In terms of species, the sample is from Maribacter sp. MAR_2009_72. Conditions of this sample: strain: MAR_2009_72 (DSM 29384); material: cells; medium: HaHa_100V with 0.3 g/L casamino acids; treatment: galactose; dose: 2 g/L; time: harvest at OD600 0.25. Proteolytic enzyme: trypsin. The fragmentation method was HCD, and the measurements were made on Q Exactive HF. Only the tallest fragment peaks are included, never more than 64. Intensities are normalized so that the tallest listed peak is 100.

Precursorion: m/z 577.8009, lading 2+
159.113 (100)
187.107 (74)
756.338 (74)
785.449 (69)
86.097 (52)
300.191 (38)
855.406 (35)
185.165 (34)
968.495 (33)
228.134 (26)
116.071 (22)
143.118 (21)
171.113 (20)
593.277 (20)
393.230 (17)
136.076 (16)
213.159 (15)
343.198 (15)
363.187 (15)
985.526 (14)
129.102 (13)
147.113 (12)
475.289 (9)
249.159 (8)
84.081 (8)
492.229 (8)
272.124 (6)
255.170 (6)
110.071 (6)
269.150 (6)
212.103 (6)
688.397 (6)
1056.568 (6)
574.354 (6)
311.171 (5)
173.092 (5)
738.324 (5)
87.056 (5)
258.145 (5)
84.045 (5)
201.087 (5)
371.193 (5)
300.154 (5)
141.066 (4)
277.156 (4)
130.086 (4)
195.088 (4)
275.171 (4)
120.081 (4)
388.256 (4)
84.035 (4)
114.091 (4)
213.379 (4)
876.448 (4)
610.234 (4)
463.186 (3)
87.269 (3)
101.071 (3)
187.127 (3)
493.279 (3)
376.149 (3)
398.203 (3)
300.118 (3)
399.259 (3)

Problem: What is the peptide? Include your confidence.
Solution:
- SVLVYTESEK (confidence 99%)

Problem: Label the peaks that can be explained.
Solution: imm. E-H2O 84.045, imm. K-NH3 84.081, imm. L/I 86.097, y1-H2O 129.102, y1-NH3 130.086, imm. Y 136.076, y1 147.113, a2 159.113, internal VL-CO 185.165, b2 187.107, internal VL 213.159, y2-H2O 258.145, b3 300.191, y3 363.187, b4 399.259, internal VLVY 475.289, y4 492.229, y5 593.277, y6-H2O 738.324, y6 756.338, y7 855.406, y8 968.495

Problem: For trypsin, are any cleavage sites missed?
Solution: Zero missed sites.

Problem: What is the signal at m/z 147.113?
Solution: That's y1 at m/z 147.113, in other words the last residue (K), charge 1+.

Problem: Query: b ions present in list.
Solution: b2, b3 and b4.

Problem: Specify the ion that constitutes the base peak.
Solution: The ion a2 gives the peak at m/z 159.113; it corresponds to the first 2 residues (SV), charge 1+, minus CO.